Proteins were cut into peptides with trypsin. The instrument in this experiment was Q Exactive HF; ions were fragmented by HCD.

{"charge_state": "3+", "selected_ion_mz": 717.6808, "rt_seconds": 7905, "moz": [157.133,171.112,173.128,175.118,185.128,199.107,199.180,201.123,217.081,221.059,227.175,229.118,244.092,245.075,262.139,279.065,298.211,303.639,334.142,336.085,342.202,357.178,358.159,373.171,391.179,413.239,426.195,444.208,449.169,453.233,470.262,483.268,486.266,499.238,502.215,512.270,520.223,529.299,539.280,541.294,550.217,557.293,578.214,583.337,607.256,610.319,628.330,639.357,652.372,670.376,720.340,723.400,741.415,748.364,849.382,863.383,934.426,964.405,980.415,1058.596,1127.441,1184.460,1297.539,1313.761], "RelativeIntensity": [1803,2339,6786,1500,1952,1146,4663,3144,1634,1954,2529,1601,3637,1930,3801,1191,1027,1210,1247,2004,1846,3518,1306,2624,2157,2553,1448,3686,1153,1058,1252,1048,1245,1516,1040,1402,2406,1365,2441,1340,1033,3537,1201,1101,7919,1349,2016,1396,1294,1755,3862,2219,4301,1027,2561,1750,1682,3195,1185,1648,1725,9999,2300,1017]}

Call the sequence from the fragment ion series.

Given a precursor m/z of 717.6808 and a charge of 3+, the neutral mass equals 2150.021 Da.

y-ion ladder, read starting at the C-terminus, from H2O plus a proton (19.018):
y2 262.139: +243.121 = a gap (could be D + K, or R + S, in either order)
y3 391.179: +129.040 = E
y4 520.223: +129.044 = E
y5 607.256: +87.033 = S
y6 720.340: +113.084 = L/I
y7 849.382: +129.042 = E
y8 964.405: +115.023 = D
y9 1127.441: +163.036 = M(+31.99)
y10 1184.460: +57.019 = G
y11 1297.539: +113.079 = L/I
Going from the last y ion to the whole peptide (MH+): 853.49 = an open gap

b series from the N-terminal end, starting value H+ (1.007):
b2 201.123: +200.116 = a gap (could be L/I + S, or T + V, in either order)
b4 444.208: +243.085 = a gap (could be D + Q, or E + N, or G + W, in either order)
b5 557.293: +113.085 = L/I
b6 670.376: +113.083 = L/I
b7 741.415: +71.039 = A

Joining the ladders at b 741.415 and y 1297.539: 113.08 = L/I

These steps get as far as {200.116}{243.085}LLALLGM[Dioxidation]DELSEE{243.121}, leaving the gaps open. L = Leu or Ile.

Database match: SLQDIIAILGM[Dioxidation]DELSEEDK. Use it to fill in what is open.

SL accounts for the 200.116 gap (calc. 200.116).
QD accounts for the 243.085 gap (calc. 243.086).
DK accounts for the 243.121 gap (calc. 243.122).
The peptide's calculated mass is 2150.030 Da.

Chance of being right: 90%
Ion assignments: 157.133 = IA-28 internal, 171.112 = LG internal, 173.128 = a2, 185.128 = IA internal, 199.180 = II-28 internal, 201.123 = b2, 217.081 = SE internal, 221.059 = GM[Dioxidation] internal, 227.175 = II internal, 229.118 = DI internal, 244.092 = QD internal, 245.075 = DE internal, 262.139 = y2, 279.065 = M[Dioxidation]D internal, 298.211 = IIA internal, 334.142 = LGM[Dioxidation] internal, 336.085 = GM[Dioxidation]D internal, 342.202 = DII internal, 357.178 = LQD internal, 358.159 = DEL internal, 373.171 = y3-18, 391.179 = y3, 413.239 = DIIA internal, 426.195 = b4-18, 444.208 = b4, 449.169 = LGM[Dioxidation]D internal, 470.262 = LQDI internal, 502.215 = y4-18, 520.223 = y4, 529.299 = a5, 539.280 = b5-18, 557.293 = b5, 607.256 = y5, 652.372 = b6-18, 670.376 = b6, 720.340 = y6, 723.400 = b7-18, 741.415 = b7, 849.382 = y7, 964.405 = y8, 1127.441 = y9, 1184.460 = y10, 1297.539 = y11